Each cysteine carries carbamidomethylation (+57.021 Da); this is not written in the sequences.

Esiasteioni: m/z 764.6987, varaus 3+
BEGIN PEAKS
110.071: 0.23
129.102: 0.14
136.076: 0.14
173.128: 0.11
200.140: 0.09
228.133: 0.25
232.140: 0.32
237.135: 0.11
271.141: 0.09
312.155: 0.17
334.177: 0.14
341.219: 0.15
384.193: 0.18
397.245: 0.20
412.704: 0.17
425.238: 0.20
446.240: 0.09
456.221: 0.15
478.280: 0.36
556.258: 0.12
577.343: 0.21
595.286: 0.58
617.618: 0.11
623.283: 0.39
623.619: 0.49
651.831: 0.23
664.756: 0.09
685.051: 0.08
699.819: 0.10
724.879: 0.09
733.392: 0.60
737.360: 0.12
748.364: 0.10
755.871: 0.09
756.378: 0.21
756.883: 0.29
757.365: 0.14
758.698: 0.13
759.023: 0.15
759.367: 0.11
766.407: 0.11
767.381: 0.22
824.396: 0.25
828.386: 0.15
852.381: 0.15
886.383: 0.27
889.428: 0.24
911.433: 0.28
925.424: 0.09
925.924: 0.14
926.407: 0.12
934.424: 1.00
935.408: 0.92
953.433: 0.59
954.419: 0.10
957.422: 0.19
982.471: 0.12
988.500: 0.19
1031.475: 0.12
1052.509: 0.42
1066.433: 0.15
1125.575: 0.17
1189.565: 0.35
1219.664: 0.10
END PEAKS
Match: (-17.03)-QSLLPDKEGTEEASGPSHVDGR
Confidence in the match: 99%
Next best: n/a
PTMs: cyclisation to pyroglutamate on the N-terminus
Molecular formula: C95H150N28O38
Monoisotopic mass: 2291.0666 Da
Backbone bonds with an ion: 11 of 21
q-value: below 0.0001
From protein: Tight junction-associated protein 1 (Tjap1, Q9DCD5)
Residues: 489-510
Identified fragments:
232.140	y(2)
446.240	y(4)
767.381	y(7)
384.193	y(7)(2+)
824.396	y(8)
412.704	y(8)(2+)
911.433	y(9)
456.221	y(9)(2+)
982.471	y(10)
556.258	y(11)(2+)
699.819	y(14)(2+)
828.386	y(16)(2+)
934.424	y(18)(2+)
312.155	b(3)
425.238	b(4)
925.424	y(18)-18(2+)
397.245	a(4)
758.698	precursor-18(3+)
759.023	precursor-17(3+)
110.071	imm. H
925.924	y(18)-18(2+) iso1
Looks chimeric with: NLLHVTDTGVGM(+15.99)TR (2+, m/z 765.39): b(2) 228.133, b(3) 341.219, b(4) 478.280, b(5) 577.343, y(7) 737.360, y(9) 953.433, y(10) 1052.509, y(11) 1189.565

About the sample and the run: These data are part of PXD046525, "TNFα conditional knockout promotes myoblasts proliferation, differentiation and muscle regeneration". Sample origin: Mus musculus. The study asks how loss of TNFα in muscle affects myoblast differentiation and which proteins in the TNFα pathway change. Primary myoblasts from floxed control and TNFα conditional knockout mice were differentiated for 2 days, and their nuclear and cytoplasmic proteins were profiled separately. Conditions of this sample: material: primary myoblasts; genotype: floxed control (Tnf flox); time: 2 days differentiation; extract: cytoplasmic protein fraction. Peptides were generated by digestion with trypsin. Measured on Orbitrap Exploris 480 (HCD).